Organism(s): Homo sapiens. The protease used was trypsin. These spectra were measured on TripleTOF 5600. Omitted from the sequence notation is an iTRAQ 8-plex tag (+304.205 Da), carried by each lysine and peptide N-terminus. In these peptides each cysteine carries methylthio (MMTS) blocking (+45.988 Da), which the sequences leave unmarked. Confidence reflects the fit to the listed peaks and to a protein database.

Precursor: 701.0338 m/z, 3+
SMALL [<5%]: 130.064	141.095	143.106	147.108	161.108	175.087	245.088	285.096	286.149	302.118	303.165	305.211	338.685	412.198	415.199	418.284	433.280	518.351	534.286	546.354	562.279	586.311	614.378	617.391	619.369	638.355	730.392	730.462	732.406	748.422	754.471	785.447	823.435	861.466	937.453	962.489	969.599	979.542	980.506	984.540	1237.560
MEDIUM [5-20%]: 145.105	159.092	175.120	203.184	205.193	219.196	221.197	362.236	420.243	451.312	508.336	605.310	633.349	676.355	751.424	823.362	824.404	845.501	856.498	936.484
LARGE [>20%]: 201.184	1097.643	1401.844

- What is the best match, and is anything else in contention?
  DGQAM(ox)LWDLNEGK (prob. 0.99)

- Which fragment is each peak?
  451.312 is y1, 508.336 is y2, 751.424 is y4, 979.542 is y6, 420.243 is b1, 605.310 is b3, 676.355 is b4, 936.484 is b6, 1237.560 is b8, 619.369 is y3-H2O, 159.092 is imm. W, 305.211 is intact tag

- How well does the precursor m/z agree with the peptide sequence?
  Using the theoretical m/z of 701.0330, one obtains an error of +1.2 ppm.

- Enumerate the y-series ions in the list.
  y1, y2, y4 and y6.